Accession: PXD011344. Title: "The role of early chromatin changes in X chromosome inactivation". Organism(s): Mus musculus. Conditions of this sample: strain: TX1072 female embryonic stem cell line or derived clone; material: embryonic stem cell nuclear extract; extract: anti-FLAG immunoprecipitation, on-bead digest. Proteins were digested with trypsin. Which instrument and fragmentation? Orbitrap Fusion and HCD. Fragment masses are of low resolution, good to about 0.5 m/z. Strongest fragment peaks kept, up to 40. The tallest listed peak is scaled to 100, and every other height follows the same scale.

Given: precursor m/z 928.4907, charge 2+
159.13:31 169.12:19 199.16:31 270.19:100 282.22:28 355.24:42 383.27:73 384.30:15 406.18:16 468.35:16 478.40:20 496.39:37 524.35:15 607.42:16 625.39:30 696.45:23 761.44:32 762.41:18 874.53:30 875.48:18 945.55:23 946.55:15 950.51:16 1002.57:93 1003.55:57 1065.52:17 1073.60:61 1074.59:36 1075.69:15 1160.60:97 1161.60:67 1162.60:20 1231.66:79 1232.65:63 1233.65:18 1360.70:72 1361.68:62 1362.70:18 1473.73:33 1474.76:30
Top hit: TPAILEASAGAIQNLCAGR
Confidence: high
Runners-up: n/a
PTMs: none
Calculated monoisotopic mass: 1854.9622 Da
Precursor mass error: +2.5 ppm
Explained intensity: 87%
Bond coverage: 12 of 18
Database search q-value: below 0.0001
Neutral mass: 1854.967 Da
Peak identities: 406.18 is y4; 761.44 is y7; 874.53 is y8; 945.55 is y9; 1002.57 is y10; 1073.60 is y11; 1160.60 is y12; 1231.66 is y13; 1360.70 is y14; 1473.73 is y15; 199.16 is b2; 270.19 is b3; 383.27 is b4; 496.39 is b5; 625.39 is b6; 696.45 is b7; 478.40 is b5-18; 607.42 is b6-18; 355.24 is a4; 468.35 is a5; 384.30 is b4 iso1; 762.41 is y7 iso1; 875.48 is y8 iso1; 946.55 is y9 iso1; 1003.55 is y10 iso1; 1074.59 is y11 iso1; 1161.60 is y12 iso1; 1232.65 is y13 iso1; 1361.68 is y14 iso1; 1474.76 is y15 iso1